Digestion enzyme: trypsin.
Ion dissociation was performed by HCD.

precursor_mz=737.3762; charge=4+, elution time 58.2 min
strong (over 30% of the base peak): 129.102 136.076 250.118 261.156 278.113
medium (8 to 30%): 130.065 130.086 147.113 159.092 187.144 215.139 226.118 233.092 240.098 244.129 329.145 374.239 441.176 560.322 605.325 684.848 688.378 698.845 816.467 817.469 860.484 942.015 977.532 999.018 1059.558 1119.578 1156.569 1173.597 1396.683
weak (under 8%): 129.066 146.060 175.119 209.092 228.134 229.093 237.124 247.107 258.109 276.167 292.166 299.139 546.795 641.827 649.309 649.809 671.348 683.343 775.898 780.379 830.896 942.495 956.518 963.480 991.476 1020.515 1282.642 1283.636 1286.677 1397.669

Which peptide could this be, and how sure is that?
NYYKLRTEGDGVYTLNNEKQWINK, probability 99%

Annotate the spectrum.
y1-H2O = 129.102, y1-NH3 = 130.086, immonium Y = 136.076, y1 = 147.113, immonium W = 159.092, internal TL-CO = 187.144, internal TL = 215.139, internal LN = 228.134, internal NN = 229.093, y2-NH3 = 244.129, a2 = 250.118, y2 = 261.156, b2 = 278.113, internal YK = 292.166, internal GDGV = 329.145, y3 = 374.239, b3 = 441.176, y4 = 560.322, b11^2 = 649.309, b11^2 M+1 = 649.809, y5-NH3 = 671.348, y5 = 688.378, b12^2 = 698.845, y12^2 = 775.898, b13^2 = 780.379, y6 = 816.467, y6 M+1 = 817.469, b14^2 = 830.896, y8 = 1059.558, y9-NH3 = 1156.569, y9 = 1173.597, y10 = 1286.677, b12 = 1396.683

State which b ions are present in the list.
b2, b3, b11, b12, b13 and b14.

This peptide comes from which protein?
Haptoglobin (HP, P00738), residues 113 to 136.

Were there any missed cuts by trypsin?
After K4, R6 and K19; 3 in total.

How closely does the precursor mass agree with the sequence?
Against the calculated m/z of 737.3741, the error is +2.9 ppm.